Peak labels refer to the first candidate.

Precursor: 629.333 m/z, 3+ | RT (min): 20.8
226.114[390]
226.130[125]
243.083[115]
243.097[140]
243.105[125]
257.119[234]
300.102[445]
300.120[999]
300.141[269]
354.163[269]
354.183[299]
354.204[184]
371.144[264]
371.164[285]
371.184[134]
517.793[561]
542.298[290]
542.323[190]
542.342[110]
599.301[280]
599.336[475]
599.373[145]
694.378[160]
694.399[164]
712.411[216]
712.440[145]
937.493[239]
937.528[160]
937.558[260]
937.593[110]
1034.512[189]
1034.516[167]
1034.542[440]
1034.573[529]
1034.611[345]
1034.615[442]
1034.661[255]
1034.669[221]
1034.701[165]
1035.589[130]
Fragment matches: 542.298 is y6, 599.336 is y7, 712.411 is y8, 937.528 is y10, 1034.573 is y11, 517.793 is y11²⁺, 694.378 is y14²⁺, 243.097 is b2, 300.120 is b3, 371.164 is b4, 354.183 is internal QPQ
Ranked matches:
1. [Acetyl]-AEGAQPQQPPQLGPGAAAR (high)
PTMs: acetylation on the N-terminus | Intensity explained: 39% | Bonds covered: 9 of 18 | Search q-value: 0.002 | Residues the ladder does not order: A1-E2, P6-Q8, P10-Q11, P14-R19

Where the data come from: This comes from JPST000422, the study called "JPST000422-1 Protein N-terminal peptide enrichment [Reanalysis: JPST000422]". Digested with trypsin. MS/MS acquired on Orbitrap Fusion Lumos.